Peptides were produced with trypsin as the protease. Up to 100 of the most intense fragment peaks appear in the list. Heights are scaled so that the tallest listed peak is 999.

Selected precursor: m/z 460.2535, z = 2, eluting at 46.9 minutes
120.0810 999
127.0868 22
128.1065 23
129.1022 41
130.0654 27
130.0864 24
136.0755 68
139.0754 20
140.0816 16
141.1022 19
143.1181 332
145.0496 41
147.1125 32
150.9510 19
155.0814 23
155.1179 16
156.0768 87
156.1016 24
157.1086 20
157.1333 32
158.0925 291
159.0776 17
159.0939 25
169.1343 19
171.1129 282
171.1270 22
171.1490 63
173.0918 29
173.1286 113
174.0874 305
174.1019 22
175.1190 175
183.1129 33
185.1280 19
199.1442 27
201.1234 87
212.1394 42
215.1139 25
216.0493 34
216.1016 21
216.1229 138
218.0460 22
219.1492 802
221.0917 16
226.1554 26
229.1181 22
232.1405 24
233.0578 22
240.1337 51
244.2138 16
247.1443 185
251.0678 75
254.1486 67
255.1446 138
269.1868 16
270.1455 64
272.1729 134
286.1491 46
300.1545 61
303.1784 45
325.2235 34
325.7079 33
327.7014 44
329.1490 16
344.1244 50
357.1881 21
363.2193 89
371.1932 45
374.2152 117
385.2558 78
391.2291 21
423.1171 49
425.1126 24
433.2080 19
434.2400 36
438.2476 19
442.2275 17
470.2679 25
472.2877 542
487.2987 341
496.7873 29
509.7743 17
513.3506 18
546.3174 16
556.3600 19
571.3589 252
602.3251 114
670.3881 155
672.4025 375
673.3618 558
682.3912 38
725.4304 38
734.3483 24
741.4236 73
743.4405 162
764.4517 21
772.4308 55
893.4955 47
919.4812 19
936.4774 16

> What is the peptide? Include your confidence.
FVADLAAGR
Match confidence: high, 99%

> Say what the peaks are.
120.0810 immonium F
143.1181 internal VA-CO
157.1086 y1-H2O
157.1333 internal LA-CO
158.0925 y1-NH3
159.0939 y1-NH3 iso1
171.1129 internal VA
175.1190 y1
185.1280 internal LA
201.1234 internal DL-CO
215.1139 y2-NH3
219.1492 a2
229.1181 internal DL
232.1405 y2
247.1443 b2
286.1491 y3-NH3
300.1545 internal ADL
303.1784 y3
357.1881 y4-NH3
371.1932 internal ADLA
374.2152 y4
433.2080 b4
470.2679 y5-NH3
487.2987 y5
602.3251 y6
673.3618 y7
772.4308 y8

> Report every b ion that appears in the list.
b2 and b4.